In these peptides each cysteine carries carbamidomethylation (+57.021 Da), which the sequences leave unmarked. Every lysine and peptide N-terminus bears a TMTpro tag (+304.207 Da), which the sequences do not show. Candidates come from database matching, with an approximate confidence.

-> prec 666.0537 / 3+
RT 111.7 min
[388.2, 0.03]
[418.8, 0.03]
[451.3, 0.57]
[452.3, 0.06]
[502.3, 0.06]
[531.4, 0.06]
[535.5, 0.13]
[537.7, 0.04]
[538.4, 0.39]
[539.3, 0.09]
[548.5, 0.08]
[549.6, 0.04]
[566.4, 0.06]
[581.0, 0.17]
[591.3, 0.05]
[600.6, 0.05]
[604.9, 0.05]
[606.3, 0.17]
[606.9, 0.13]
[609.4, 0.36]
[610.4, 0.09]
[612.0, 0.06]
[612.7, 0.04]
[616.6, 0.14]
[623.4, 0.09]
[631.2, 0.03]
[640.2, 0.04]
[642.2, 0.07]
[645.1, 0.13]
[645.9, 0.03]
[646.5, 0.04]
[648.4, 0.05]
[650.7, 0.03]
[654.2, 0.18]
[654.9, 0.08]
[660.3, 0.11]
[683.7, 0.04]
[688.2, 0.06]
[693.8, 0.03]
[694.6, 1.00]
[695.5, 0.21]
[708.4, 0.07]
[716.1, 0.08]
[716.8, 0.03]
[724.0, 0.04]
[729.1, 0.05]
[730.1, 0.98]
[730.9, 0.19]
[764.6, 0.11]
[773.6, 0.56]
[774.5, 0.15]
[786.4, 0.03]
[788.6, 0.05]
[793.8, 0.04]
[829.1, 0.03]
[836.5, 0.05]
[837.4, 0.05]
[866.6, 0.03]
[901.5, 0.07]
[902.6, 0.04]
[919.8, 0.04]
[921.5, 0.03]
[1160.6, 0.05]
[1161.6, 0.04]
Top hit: QNLQLCVQVASK (0.50); else QNLQICVQVASK (0.50)
The I/L forms fit the peaks equally well.
Observed mass: 1995.139 Da
Fragment assignments, taking the likeliest candidate: b9^2 694.6, b10^2 730.1, y1 451.3, b11^2 773.6, y2 538.4, y3 609.4, b7^2 581.0, b8^2 645.1, b11-18^2 764.6, y2 isotope 539.3, y3 isotope 610.4, y7^2 548.5, b5 901.5, y4 708.4, b6^2 531.4, y1 isotope 452.3, y3-18 591.3, b7 1160.6, y5 836.5, b4 788.6, y8^2 604.9, b7 isotope 1161.6, b5 isotope 902.6, y5^2 418.8

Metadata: In terms of species, the sample is from Homo sapiens. Proximity labeling screen to identify signaling partners of the G protein alpha subunit Galphaq in HEK293A cells using TurboID fused to wild-type or constitutively active (Q209L) Galphaq, with a plasma membrane-targeted TurboID-CaaX as a non-specific control, each in triplicate. Biotinylated proteins were captured by streptavidin and quantified by TMT10plex multiplexed LC-MS/MS. Experimental condition: strain: HEK293A; material: cells; extract: streptavidin pulldown of biotinylated proteins; multiplexed conditions: Galphaq(Q209L)-TurboID, Galphaq(wild type)-TurboID, TurboID-CaaX control. Digestion was done with trypsin. The fragmentation method was CID, and the measurements were made on Orbitrap Fusion. The fragment scans are low resolution (about ±0.5 m/z).